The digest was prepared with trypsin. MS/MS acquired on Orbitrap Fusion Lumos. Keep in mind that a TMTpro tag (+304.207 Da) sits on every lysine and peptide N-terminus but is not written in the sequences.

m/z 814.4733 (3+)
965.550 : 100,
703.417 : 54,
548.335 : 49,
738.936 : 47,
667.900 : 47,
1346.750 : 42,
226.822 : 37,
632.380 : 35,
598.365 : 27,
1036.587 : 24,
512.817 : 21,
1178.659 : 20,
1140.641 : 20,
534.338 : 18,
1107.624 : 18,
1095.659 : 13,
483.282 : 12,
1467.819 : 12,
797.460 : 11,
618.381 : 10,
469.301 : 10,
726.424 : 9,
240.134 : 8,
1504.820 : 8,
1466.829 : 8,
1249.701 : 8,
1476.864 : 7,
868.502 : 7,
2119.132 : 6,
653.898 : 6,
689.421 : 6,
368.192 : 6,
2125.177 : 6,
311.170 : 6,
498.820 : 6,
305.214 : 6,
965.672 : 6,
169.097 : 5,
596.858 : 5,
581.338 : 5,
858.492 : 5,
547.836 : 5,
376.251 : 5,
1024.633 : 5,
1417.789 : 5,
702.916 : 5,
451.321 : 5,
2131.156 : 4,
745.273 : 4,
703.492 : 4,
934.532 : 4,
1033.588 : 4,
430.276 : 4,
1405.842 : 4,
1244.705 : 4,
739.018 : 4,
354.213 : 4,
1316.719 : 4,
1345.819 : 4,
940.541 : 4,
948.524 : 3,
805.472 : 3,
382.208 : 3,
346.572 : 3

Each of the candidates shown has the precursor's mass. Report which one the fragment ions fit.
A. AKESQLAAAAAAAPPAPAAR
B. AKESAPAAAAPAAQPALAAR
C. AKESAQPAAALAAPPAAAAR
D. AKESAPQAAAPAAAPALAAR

B = AKESAPAAAAPAAQPALAAR.

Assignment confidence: 0.99
Peak identities: 169.10 -> int(AP) | 240.13 -> int(APA) | 305.21 -> intact tag | 311.17 -> int(APAA) | 368.19 -> int(PAAQ) | 376.25 -> b1 | 382.21 -> int(PAAAA) | 430.28 -> y4 | 469.30 -> b3²⁺ | 483.28 -> y10²⁺ | 512.82 -> b4²⁺ | 548.34 -> b5²⁺ | 581.34 -> y6-NH3 | 596.86 -> b6²⁺ | 598.37 -> y6 | 632.38 -> b7²⁺ | 667.90 -> b8²⁺ | 703.42 -> b9²⁺ | 726.42 -> y7 | 738.94 -> b10²⁺ | 797.46 -> y8 | 858.49 -> b13²⁺ | 868.50 -> y9 | 948.52 -> y10-NH3 | 965.55 -> y10 | 1024.63 -> b4 | 1033.59 -> y19²⁺ | 1036.59 -> y11 | 1095.66 -> b5 | 1107.62 -> y12 | 1178.66 -> y13 | 1249.70 -> y14 | 1346.75 -> y15 | 1417.79 -> y16 | 1476.86 -> b10 | 1504.82 -> y17